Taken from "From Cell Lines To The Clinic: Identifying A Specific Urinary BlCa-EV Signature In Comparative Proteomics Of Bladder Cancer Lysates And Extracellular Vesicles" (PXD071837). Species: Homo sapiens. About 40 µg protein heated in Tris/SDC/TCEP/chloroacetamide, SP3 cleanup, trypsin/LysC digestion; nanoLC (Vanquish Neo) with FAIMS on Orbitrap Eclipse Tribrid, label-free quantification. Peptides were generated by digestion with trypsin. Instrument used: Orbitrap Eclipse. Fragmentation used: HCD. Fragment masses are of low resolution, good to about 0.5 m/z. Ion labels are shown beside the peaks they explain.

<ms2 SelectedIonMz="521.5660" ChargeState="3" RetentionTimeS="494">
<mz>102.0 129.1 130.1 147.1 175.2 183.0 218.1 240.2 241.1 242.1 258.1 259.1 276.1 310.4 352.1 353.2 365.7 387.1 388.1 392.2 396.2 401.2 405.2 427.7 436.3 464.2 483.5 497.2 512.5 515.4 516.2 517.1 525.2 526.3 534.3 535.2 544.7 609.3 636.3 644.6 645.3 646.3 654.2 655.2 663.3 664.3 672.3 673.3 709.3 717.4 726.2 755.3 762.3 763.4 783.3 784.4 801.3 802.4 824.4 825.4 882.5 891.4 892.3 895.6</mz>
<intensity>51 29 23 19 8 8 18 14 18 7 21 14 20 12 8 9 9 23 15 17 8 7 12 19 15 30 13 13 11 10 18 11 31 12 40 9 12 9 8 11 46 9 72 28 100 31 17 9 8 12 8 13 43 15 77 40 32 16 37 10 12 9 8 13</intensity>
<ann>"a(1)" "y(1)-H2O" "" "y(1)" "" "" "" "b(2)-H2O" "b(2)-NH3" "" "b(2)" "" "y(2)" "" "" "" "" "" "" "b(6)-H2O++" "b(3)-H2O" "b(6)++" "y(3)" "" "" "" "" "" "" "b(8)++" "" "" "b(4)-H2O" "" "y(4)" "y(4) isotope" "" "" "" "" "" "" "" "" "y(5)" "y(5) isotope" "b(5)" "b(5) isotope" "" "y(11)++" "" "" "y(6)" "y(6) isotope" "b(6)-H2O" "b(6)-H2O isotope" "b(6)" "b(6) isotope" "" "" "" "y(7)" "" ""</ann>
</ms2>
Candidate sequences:
1) EQREEEVEEEEK 99%
Mods: none | Molecular formula: C62H99N17O30 | Theoretical neutral mass: 1561.6744 Da | Precursor mass error: +1.1 ppm | Source protein: HIRA-interacting protein 3 (HIRIP3, Q9BW71) | Position in protein: 237-248 | Protein's organism: Homo sapiens | Measured neutral mass: 1561.676 Da | Residues the ladder does not order: R3-E5